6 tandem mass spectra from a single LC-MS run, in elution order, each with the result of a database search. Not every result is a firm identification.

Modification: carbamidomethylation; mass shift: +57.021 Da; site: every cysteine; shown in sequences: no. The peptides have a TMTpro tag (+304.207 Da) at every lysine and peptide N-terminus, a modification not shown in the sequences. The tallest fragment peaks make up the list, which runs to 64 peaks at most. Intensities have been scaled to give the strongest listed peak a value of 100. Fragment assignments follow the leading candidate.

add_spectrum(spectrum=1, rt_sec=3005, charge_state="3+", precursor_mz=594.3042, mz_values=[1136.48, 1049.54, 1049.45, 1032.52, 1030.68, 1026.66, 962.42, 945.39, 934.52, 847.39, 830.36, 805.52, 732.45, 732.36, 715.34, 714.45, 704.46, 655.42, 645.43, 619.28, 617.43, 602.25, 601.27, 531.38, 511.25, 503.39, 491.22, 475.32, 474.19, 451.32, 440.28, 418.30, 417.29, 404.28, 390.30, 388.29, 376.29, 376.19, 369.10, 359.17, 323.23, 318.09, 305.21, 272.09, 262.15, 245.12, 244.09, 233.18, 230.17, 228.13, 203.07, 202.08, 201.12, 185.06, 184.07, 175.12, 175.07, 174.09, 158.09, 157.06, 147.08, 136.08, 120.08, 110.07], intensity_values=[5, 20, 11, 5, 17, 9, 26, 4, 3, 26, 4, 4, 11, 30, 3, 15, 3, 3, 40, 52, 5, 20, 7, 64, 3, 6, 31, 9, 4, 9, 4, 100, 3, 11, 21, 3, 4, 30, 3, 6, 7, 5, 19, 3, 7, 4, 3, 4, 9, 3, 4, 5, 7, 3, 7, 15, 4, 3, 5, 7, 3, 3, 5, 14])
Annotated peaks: 175.12 = y1+, 262.15 = y2+, 376.19 = y3+, 491.22 = y4+, 619.28 = y5+, 732.36 = y6+, 847.39 = y7+, 962.42 = y8+, 1049.45 = y9+, 1136.48 = y10+, 418.30 = b1+, 531.38 = b2+, 645.43 = b3+, 732.45 = b4+, 934.52 = b6+, 1049.54 = b7+, 158.09 = y1-NH3+, 245.12 = y2-NH3+, 359.17 = y3-NH3+, 474.19 = y4-NH3+, 601.27 = y5-H2O+, 602.25 = y5-NH3+, 715.34 = y6-NH3+, 830.36 = y7-NH3+, 945.39 = y8-NH3+, 714.45 = b4-H2O+, 1032.52 = b7-NH3+, 390.30 = a1+, 503.39 = a2+, 617.43 = a3+, 704.46 = a4+, 147.08 = internal-SS-CO, 157.06 = internal-SS-H2O, 174.09 = internal-NS-CO, 175.07 = internal-SS, 184.07 = internal-NS-H2O, 185.06 = internal-SD-H2O, 202.08 = internal-NS, 203.07 = internal-SD, 228.13 = internal-IN, 244.09 = internal-QD, 318.09 = internal-SDD, 305.21 = whole tag
Peptide: LINSSDDLQDNSR - firm
Calculated mass: 1779.8924 Da
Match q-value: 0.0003
Order not fixed by the main ion series: none

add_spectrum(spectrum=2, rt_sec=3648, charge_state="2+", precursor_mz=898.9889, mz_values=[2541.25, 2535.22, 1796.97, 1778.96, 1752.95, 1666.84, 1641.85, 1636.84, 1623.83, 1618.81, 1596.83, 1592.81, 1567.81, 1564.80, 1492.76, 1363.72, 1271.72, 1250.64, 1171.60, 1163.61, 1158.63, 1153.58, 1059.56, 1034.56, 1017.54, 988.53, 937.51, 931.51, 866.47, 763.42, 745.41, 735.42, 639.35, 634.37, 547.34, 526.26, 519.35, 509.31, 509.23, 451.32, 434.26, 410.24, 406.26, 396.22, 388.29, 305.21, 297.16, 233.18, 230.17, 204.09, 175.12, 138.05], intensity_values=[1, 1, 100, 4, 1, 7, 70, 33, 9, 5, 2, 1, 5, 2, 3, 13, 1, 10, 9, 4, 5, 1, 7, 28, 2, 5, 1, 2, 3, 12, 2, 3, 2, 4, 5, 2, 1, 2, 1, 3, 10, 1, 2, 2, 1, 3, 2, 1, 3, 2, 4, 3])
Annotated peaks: 175.12 = y1+, 526.26 = y4+, 639.35 = y5+, 866.47 = y8+, 937.51 = y9+, 1034.56 = y10+, 1163.61 = y11+, 1250.64 = y12+, 1363.72 = y13+, 434.26 = b1+, 547.34 = b2+, 634.37 = b3+, 763.42 = b4+, 931.51 = b6+, 988.53 = b7+, 1059.56 = b8+, 1158.63 = b9+, 1271.72 = b10+, 509.23 = y4-NH3+, 396.22 = y7-H2O++, 1017.54 = y10-NH3+, 745.41 = b4-H2O+, 406.26 = a1+, 519.35 = a2+, 735.42 = a4+, 1796.97 = p+, 297.16 = internal-PAGA, 509.31 = internal-PAGAVI, 305.21 = whole tag
Peptide: ELSEPAGAVIYTSR - firm
Calculated mass: 1795.9641 Da
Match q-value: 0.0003
Order not fixed by the main ion series: Y11-S13

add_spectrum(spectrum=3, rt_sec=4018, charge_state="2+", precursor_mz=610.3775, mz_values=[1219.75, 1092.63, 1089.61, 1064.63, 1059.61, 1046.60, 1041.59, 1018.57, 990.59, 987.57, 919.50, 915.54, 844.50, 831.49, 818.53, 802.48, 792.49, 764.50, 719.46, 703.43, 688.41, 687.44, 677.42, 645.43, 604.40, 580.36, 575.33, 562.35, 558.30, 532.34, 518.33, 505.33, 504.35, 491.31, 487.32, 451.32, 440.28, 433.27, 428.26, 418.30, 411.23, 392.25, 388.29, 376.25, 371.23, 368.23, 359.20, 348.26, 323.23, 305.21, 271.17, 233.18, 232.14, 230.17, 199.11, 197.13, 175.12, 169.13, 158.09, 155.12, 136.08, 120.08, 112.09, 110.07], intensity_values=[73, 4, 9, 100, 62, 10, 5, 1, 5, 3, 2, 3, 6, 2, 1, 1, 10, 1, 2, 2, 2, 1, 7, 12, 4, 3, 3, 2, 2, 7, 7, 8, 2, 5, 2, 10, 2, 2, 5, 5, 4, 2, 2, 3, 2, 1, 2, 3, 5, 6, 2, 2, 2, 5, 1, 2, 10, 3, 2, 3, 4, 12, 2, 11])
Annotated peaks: 175.12 = y1+, 232.14 = y2+, 428.26 = y4+, 575.33 = y5+, 688.41 = y6+, 844.50 = y8+, 376.25 = b1+, 433.27 = b2+, 532.34 = b3+, 645.43 = b4+, 792.49 = b5+, 158.09 = y1-NH3+, 411.23 = y4-NH3+, 558.30 = y5-NH3+, 348.26 = a1+, 504.35 = a3+, 764.50 = a5+, 1219.75 = p+, 112.09 = imm(R-NH3), 120.08 = imm(F), 305.21 = whole tag
Peptide: AGVIFPVGR - firm
Calculated mass: 1218.7409 Da
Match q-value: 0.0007
Order not fixed by the main ion series: P6-V7

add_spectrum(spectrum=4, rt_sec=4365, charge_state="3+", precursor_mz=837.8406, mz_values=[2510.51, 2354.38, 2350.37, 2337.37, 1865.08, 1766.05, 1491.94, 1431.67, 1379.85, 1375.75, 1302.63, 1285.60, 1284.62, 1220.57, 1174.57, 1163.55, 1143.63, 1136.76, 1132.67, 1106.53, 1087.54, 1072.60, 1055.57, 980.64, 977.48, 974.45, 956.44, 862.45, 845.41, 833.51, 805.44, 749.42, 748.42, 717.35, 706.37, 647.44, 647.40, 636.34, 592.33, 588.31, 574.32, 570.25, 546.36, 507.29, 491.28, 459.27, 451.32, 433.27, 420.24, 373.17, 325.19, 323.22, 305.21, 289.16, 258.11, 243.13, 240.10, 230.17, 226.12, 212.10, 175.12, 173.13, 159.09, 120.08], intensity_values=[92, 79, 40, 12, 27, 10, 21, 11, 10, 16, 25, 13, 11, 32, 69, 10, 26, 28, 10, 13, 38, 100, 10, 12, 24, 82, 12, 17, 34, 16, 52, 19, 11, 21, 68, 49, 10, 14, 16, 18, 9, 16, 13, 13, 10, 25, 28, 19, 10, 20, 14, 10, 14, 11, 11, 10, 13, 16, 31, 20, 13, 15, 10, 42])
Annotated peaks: 451.32 = y1+, 647.44 = y3+, 1136.76 = y5+, 1379.85 = y7+, 1766.05 = y10+, 433.27 = b1+, 546.36 = b2+, 647.40 = b3+, 833.51 = b5+, 1132.67 = b7+, 1375.75 = b9+, 1865.08 = b11+, 159.09 = imm(W), 305.21 = whole tag
Peptide: QITVSWLQDGKPVK - firm
Calculated mass: 2510.5042 Da
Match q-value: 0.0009
Order not fixed by the main ion series: W6-L7, Q8-D9, G10-K11, P12-V13

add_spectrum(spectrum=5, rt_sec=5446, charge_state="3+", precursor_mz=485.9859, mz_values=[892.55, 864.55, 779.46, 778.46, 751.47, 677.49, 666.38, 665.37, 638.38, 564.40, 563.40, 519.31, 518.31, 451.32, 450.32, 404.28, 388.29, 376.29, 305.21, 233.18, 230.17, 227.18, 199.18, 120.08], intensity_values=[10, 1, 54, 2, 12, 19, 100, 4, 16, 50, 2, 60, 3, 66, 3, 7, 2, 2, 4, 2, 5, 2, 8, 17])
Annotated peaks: 451.32 = y1+, 564.40 = y2+, 677.49 = y3+, 404.28 = b1+, 519.31 = b2+, 666.38 = b3+, 779.46 = b4+, 892.55 = b5+, 376.29 = a1+, 638.38 = a3+, 751.47 = a4+, 864.55 = a5+, 199.18 = internal-IL-CO, 227.18 = internal-IL, 120.08 = imm(F), 305.21 = whole tag
Peptide: VDFILLK - tentative or VDFIIIK - tentative
Mass alone cannot separate the I and L versions.

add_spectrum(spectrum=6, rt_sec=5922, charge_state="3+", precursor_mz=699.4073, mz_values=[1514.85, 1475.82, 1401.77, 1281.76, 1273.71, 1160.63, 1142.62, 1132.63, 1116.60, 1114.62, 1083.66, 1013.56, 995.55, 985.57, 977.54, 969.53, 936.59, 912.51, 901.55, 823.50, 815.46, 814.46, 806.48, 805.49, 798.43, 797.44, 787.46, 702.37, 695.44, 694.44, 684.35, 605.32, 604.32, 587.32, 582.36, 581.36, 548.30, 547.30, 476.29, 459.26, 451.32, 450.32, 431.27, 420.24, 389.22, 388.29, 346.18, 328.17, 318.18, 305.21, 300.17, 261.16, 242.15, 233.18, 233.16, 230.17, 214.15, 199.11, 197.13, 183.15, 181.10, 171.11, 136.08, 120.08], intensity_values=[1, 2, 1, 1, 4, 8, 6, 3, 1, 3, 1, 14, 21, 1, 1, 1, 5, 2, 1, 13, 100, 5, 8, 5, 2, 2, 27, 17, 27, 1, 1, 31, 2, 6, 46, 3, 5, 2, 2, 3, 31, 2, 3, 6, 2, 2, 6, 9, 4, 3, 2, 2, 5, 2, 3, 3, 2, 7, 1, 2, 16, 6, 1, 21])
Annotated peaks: 451.32 = y1+, 582.36 = y2+, 695.44 = y3+, 823.50 = y4+, 936.59 = y5+, 1083.66 = y6+, 1281.76 = y8+, 420.24 = b1+, 548.30 = b2+, 605.32 = b3+, 702.37 = b4+, 815.46 = b5+, 912.51 = b6+, 1013.56 = b7+, 1160.63 = b8+, 1273.71 = b9+, 1401.77 = b10+, 1514.85 = b11+, 805.49 = y4-H2O+, 806.48 = y4-NH3+, 797.44 = b5-H2O+, 798.43 = b5-NH3+, 995.55 = b7-H2O+, 1142.62 = b8-H2O+, 787.46 = a5+, 985.57 = a7+, 1132.63 = a8+, 171.11 = internal-PT-CO, 181.10 = internal-PT-H2O, 199.11 = internal-PT, 214.15 = internal-LQ-CO, 233.16 = internal-FL-CO, 242.15 = internal-LQ, 261.16 = internal-FL, 328.17 = internal-PTF-H2O, 346.18 = internal-PTF, 389.22 = internal-FLQ, 459.26 = internal-LPTF, 587.32 = internal-PTFLQ, 120.08 = imm(F), 305.21 = whole tag
Peptide: DQGPLPTFLQLMK - firm
Calculated mass: 2095.1997 Da
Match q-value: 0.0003
Order not fixed by the main ion series: none

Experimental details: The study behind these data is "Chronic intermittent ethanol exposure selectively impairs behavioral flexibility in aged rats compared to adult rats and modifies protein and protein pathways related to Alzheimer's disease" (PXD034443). Material from Rattus norvegicus was analysed. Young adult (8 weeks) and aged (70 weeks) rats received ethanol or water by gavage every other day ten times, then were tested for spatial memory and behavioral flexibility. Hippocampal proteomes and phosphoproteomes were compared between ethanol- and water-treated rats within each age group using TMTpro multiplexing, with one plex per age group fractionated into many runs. Sample conditions: material: hippocampus; time: young adult (8 weeks old at start); tmt mix: ethanol gavage and water gavage rats; fraction: 18. The peptides come from proteins digested with trypsin. The mass spectrometer was Q Exactive HF.